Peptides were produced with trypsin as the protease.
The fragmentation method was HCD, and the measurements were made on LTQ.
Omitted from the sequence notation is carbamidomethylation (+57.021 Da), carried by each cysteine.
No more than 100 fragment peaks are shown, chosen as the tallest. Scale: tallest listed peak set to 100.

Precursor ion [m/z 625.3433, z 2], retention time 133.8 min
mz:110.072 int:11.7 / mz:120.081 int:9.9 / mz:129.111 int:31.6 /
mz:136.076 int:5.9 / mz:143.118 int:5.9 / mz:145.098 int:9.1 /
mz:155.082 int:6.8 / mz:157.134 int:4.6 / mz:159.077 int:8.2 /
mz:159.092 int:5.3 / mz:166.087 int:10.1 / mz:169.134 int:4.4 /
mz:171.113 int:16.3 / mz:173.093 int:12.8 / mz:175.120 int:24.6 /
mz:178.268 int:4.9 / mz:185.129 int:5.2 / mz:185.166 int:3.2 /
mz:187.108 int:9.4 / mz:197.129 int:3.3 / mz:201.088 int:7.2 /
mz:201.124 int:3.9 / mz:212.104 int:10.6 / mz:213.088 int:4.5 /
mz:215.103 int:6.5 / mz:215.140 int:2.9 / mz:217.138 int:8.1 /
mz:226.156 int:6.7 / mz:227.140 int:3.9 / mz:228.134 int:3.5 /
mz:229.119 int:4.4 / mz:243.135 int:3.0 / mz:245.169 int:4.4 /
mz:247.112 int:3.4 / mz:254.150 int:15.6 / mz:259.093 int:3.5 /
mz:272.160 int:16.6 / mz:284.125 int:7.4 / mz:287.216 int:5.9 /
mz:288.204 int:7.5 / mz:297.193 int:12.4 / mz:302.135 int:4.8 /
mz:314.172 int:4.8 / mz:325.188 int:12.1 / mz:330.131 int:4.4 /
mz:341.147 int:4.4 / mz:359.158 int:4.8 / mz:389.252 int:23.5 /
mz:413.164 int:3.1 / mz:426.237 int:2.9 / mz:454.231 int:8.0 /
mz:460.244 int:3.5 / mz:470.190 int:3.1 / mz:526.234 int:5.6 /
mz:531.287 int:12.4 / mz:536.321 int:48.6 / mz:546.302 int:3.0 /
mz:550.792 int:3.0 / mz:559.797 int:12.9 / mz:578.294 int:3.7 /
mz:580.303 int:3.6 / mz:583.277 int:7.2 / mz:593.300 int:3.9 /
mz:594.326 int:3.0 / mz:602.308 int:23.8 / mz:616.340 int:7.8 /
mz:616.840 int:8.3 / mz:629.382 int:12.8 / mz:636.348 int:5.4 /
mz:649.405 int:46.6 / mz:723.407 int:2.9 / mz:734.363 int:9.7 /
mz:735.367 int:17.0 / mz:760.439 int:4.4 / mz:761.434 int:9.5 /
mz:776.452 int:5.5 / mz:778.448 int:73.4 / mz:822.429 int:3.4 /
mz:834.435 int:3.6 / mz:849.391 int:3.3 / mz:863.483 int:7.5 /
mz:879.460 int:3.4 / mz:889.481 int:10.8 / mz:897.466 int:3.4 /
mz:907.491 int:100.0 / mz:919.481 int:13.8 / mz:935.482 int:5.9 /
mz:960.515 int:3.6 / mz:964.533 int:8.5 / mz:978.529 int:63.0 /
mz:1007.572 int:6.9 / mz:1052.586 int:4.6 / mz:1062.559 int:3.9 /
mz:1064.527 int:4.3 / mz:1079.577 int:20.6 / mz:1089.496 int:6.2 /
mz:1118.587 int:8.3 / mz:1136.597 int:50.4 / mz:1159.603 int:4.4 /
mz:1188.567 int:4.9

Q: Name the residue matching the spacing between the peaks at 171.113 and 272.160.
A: Taking the difference yields 101.047, in agreement with threonine (T), residue mass 101.048.

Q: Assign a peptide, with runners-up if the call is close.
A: LGTAEELFTIR (confidence 99%)

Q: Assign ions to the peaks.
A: immonium F at 120.081, a2 at 143.118, int TA-CO at 145.098, int TA-H2O at 155.082, int GT at 159.077, b2 at 171.113, int TA at 173.093, y1 at 175.120, int TI-H2O at 197.129, int AE at 201.088, int TI at 215.140, int EL at 243.135, b3-H2O at 254.150, int EE at 259.093, b3 at 272.160, int TAE-H2O at 284.125, y2 at 288.204, int TAE at 302.135, b4-H2O at 325.188, int AEE at 330.131, int GTAE at 359.158, y3 at 389.252, b5-H2O at 454.231, y9-H2O^2 at 531.287, y4 at 536.321, y10-H2O^2 at 559.797, b6-H2O at 583.277, parent-H2O^2 at 616.340, parent-H2O^2 13C at 616.840, y5 at 649.405, y6-H2O at 760.439, y6 at 778.448, y7-H2O at 889.481, y7 at 907.491, y8-H2O at 960.515, y8 at 978.529, y9-NH3 at 1062.559, y9 at 1079.577, y10-H2O at 1118.587, y10 at 1136.597

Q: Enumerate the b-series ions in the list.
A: b2 and b3.

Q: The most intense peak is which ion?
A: That peak, m/z 907.491, is y7: the last 7 residues (EELFTIR), charge 1+.

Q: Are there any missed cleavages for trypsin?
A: There are none.